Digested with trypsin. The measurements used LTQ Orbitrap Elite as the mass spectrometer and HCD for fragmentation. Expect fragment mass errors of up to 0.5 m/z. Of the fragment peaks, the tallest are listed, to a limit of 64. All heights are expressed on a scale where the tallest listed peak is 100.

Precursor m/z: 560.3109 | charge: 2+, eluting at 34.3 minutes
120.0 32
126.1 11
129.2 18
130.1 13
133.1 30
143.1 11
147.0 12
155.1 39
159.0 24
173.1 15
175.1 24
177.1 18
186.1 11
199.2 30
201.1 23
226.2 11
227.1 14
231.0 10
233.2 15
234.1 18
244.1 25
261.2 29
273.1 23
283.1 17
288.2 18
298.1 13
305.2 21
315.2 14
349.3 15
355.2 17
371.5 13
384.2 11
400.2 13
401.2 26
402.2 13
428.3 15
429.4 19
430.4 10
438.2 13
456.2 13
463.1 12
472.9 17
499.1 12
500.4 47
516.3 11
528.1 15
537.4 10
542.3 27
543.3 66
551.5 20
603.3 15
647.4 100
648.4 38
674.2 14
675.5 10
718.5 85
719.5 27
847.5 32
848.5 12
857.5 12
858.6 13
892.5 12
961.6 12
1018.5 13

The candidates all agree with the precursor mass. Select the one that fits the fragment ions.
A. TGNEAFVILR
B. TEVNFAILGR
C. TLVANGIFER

Answer: A, TGNEAFVILR.

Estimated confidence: 0.99
Annotated peaks: y5 647.4, y6 718.5, y4 500.4, y5 iso1 648.4, F immonium 120.0, y7 847.5, y6 iso1 719.5, y3 401.2, y1 175.1, b2 159.0, b3 273.1, p-H2O(2+) 551.5, y2 288.2, b6-NH3 603.3, b5-NH3 456.2, b4 402.2, y9 1018.5, y7 iso1 848.5, y8 961.6, b4-H2O 384.2